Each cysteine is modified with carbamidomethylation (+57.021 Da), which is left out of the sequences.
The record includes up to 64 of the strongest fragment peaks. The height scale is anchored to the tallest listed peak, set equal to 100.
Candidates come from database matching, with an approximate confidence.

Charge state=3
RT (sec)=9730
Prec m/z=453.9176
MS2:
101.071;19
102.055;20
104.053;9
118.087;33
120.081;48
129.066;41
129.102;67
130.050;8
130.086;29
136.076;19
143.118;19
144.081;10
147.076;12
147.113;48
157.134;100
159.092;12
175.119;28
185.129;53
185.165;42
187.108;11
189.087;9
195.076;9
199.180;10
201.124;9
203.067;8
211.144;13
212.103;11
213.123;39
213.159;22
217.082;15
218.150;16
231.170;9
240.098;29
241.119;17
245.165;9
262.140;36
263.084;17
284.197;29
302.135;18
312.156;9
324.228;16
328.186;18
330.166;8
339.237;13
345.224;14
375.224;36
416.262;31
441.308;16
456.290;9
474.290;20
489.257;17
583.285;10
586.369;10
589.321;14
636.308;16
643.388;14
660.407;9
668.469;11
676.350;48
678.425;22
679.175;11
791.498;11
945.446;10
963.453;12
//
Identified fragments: 129.102 [y1-H2O]; 130.086 [y1-NH3]; 147.113 [y1]; 157.134 [a2]; 185.129 [b2]; 262.140 [y2]; 284.197 [b3]; 302.135 [internal SDV]; 328.186 [internal VLD]; 330.166 [y6-NH3++]; 375.224 [y3]; 474.290 [y4]; 589.321 [y5]; 676.350 [y6]; 945.446 [y9-H2O]; 963.453 [y9]
Top candidate: AIVLDTASDVLDK [0.99]
Mods: none
Molecular formula: C59H102N14O22
Share of listed intensity explained: 40%
Source protein: Talin-1 (TLN1, Q9Y490)
Location: 1149-1161
Protein's organism: Homo sapiens
Residues the ladder does not order: A1-I2, D5-A7

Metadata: The material is from Homo sapiens. Experimental condition: material: peripheral blood mononuclear cell nuclear extract; treatment: none (nuclear proteome); extract: nuclear extract, FASP digest; method: label-free, UPS2 spike-in. Fragmentation technique: HCD.